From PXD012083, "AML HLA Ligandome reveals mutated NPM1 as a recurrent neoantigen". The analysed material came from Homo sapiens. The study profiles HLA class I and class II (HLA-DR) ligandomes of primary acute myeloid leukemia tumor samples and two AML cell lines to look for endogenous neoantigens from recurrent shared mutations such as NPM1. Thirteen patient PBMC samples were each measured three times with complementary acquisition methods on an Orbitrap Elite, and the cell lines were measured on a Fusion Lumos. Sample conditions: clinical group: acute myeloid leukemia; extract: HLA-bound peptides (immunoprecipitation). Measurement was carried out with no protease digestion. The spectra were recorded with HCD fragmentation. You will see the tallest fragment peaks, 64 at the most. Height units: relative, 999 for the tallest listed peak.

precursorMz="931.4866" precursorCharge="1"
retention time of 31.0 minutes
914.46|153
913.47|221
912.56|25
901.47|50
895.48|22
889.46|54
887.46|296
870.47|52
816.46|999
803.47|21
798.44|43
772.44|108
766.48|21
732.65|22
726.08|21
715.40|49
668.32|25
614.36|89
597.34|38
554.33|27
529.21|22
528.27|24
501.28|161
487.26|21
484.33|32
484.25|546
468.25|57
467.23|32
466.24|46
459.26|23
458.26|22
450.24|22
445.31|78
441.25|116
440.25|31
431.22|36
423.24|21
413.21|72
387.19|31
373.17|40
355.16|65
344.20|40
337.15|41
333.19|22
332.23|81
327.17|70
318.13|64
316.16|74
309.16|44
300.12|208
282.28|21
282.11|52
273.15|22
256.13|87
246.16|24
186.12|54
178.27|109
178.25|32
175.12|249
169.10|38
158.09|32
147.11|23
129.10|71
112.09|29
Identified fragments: y1 +R at 175.12, y2 +A at 246.16, y3 +S at 333.19, y5 +PA at 501.28, y6 +L at 614.36, y7 +T at 715.40, y8 +T at 816.46, b3 +DTT at 318.13, b4 +L at 431.22, b5 +P at 528.27, y4-NH3 at 387.19, y5-NH3 at 484.25, y6-NH3 at 597.34, y8-H2O at 798.44, b4-H2O at 413.21, b7-H2O at 668.32, parent-H2O at 913.47, parent-NH3 at 914.46, int(PA) at 169.10, int(PAS) at 256.13, int(PASA) at 327.17, immonium R-NH3 at 112.09
Plausible peptides:
  DTTLPASAR (prob. 0.99)
Mods: none
Theoretical neutral mass: 930.4771 Da
Precursor mass error: +2.4 ppm
Matched intensity: 58%
Bond coverage: 8 of 8
Order taken from the database: none